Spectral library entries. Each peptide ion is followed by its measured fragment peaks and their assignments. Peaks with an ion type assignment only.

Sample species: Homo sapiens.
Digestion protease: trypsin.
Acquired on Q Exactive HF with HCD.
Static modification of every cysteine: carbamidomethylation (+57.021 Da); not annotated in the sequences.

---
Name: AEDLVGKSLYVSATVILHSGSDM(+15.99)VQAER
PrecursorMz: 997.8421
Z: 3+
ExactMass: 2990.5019
mz: [316.114,1095.471,1232.529,429.197,1031.473,1168.534,401.203,1008.439,1281.620,1345.617,944.440,708.871,201.087,528.266,175.119,616.769,1394.703,136.076,1458.701,186.124,800.411,749.361,500.273,1175.626,201.122,1140.076,685.360,225.098,1076.564,229.117,1108.076,976.508]
height: [100,56,52,50,49,48,36,29,28,26,25,22,20,20,19,19,17,16,15,15,14,14,14,14,14,14,13,13,12,11,11,11]
ann: ["b3+","y10+","y11+","b4+","y10-CH4SO+","y11-CH4SO+","a4+","y9+","y12-CH4SO+","y12+","y9-CH4SO+","b14-H2O++","b2+","b5+","y1+","y11++","y13-CH4SO+","immonium Y","y13+","internal-GK","b8+","y6+","a5+","b11+","internal-SL","y21++","y6-CH4SO+","internal-HS","b10+","internal-DL","y21-CH4SO++","prec-CH4SO+++"]
Confidence in the match: confident, 99%

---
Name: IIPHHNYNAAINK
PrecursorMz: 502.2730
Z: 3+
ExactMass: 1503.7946
mz: [199.181,235.119,129.102,261.156,147.113,1044.521,244.130,130.086,136.076,227.176,907.467,372.178,374.240,207.124,252.110,445.275,486.219,630.355,257.124,243.144,275.125]
height: [100,79,71,49,28,23,19,19,16,15,14,13,13,12,10,9,9,8,7,7,6]
ann: ["a2+","internal-PH","y1-H2O+","y2+","y1+","y9+","y2-NH3+","y1-NH3+","immonium Y","b2+","y8+","internal-PHH","y3+","internal-PH-CO","internal-HN","y4+","internal-PHHN","y6+","internal-NAA","y2-H2O+","internal-HH"]
Confidence in the match: confident, 99%

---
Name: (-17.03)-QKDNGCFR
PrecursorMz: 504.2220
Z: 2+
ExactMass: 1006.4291
mz: [539.240,768.310,653.283,240.134,355.161,222.124,175.119,337.151,322.187,482.217,751.282,636.257,305.162,158.093,120.081,452.179,223.108,465.190,522.215,495.711]
height: [100,80,66,44,39,35,35,30,30,27,24,18,15,11,10,7,7,7,6,6]
ann: ["y4+","y6+","y5+","b2+","b3+","b2-H2O+","y1+","b3-H2O+","y2+","y3+","y6-NH3+","y5-NH3+","y2-NH3+","y1-NH3+","immonium F","b4-NH3+","b2-NH3+","y3-NH3+","y4-NH3+","prec-NH3++"]
Confidence in the match: confident, 99%